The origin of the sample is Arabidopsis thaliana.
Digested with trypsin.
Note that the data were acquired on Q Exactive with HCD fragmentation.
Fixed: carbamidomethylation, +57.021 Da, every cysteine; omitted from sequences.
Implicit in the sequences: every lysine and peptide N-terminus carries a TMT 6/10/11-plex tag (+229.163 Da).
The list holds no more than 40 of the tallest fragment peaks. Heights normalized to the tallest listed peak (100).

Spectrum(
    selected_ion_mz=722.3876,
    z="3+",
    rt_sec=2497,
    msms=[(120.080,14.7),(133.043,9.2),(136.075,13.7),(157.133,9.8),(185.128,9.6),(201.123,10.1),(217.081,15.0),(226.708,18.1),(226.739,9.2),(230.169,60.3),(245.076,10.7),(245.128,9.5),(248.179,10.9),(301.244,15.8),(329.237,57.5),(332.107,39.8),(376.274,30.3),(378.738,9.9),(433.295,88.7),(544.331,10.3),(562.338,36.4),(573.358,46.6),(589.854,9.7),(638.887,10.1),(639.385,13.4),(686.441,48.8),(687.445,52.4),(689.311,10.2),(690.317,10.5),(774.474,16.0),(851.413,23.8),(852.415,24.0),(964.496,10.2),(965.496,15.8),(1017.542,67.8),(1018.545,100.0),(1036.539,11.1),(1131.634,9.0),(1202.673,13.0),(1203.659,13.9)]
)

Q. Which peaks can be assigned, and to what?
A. y1 +K (376.274), y2 +G (433.295), y3 +E (562.338), y5 +EC (851.413), y6 +L (964.496), b1 +V (329.237), b3 +PF (573.358), b4 +I (686.441), b7 +SED (1017.542), y3-H2O (544.331), a1 (301.244), IA-CO internal (157.133), IA internal (185.128), IS internal (201.123), SE internal (217.081), ED internal (245.076), PF internal (245.128), SED internal (332.107), PFISED internal (689.311), immonium F (120.080), immonium C(cam) (133.043), intact tag (230.169), y5 isotope (852.415)

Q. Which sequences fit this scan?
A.
1. VPFISEDIALECEGK: 99%